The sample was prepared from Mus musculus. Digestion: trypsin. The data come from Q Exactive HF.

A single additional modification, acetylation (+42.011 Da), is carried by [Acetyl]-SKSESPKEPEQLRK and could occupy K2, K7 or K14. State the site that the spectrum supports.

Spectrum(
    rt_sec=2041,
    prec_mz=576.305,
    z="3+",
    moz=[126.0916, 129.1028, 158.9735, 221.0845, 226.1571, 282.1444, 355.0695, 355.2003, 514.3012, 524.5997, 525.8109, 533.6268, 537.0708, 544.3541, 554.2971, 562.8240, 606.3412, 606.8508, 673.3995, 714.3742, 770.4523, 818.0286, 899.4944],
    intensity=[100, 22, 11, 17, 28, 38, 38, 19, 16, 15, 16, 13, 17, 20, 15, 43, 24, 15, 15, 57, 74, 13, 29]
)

The modification is placed on K2, which gives [Acetyl]-SK[Acetyl]SESPKEPEQLRK. With the modification on K2 there is a fit to y9^2+ at 562.8240, y10^2+ at 606.3412 and y12^2+ at 714.3742; with it on K7 there is not. A modification at K2 accounts for y9^2+ at 562.8240, y12^2+ at 714.3742 and y6 at 770.4523, whereas one at K14 does not.

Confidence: 0.99
Peaks accounted for:
126.0916 imm. K(ac)-17
129.1028 y1-18
226.1571 int(PK)
282.1444 b2-18
355.2003 int(PKE)
514.3012 y8^2+
544.3541 y4
562.8240 y9^2+
606.3412 y10^2+
673.3995 y5
714.3742 y12^2+
770.4523 y6
899.4944 y7